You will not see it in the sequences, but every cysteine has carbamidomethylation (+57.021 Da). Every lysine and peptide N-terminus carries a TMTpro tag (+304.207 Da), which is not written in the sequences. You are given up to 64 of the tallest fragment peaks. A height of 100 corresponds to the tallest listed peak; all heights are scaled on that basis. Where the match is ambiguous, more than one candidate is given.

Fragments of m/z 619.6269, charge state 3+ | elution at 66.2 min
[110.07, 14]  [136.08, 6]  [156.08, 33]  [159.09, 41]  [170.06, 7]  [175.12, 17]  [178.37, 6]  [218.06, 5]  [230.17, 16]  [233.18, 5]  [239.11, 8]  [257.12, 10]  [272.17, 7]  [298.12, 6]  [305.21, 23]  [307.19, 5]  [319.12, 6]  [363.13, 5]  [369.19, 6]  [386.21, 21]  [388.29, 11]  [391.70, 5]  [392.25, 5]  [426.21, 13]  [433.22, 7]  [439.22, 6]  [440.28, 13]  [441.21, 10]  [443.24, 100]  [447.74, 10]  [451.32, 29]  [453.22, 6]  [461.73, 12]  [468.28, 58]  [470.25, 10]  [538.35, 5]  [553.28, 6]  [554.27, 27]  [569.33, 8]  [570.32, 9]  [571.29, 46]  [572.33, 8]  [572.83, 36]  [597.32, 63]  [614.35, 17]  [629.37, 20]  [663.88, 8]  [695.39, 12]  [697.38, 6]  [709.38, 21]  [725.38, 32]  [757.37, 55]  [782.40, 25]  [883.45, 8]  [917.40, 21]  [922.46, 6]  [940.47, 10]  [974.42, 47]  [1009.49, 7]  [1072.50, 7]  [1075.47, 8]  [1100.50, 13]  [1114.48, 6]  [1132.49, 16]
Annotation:
y1 175.12
y3 386.21
y4 443.24
y5 571.29
y6 757.37
y7 917.40
y8 974.42
y9 1075.47
y10 1132.49
b1 468.28
b2 597.32
b3 725.38
b4 782.40
b5 883.45
b6 940.47
b7 1100.50
y3-NH3 369.19
y4-NH3 426.21
y5-NH3 554.27
y10-H2O 1114.48
b6-H2O 922.46
a1 440.28
a2 569.33
a3 697.38
a7 1072.50
GC internal 218.06
Imm-Y 136.08
Imm-W 159.09
whole tag 305.21
Top candidate: YEQGTGCWQGPNR - 99%
Molecular formula: C73[13C]7H118N22[15N]2O25S
Monoisotopic mass: 1855.8596 Da
Precursor mass error: -0.4 ppm
Cleavages seen: 11 of 12
Source protein: Glucosidase 2 subunit beta (Prkcsh, O08795)
Neutral mass: 1855.859 Da

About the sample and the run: The sample material stems from Mus musculus. Pancreas ground under liquid nitrogen, lysed with SDC, S-trap tryptic digestion, TMTpro 16-plex labelling, Fe-NTA phosphopeptide enrichment, nanoLC Orbitrap Fusion Lumos with FAIMS, DDA hrMS2. Recorded for this sample: material: pancreas tissue; extract: phosphopeptide enrichment (Fe-NTA). Peptides were produced with trypsin as the protease. Mass spectrometer: Orbitrap Fusion Lumos. Fragmentation method: HCD.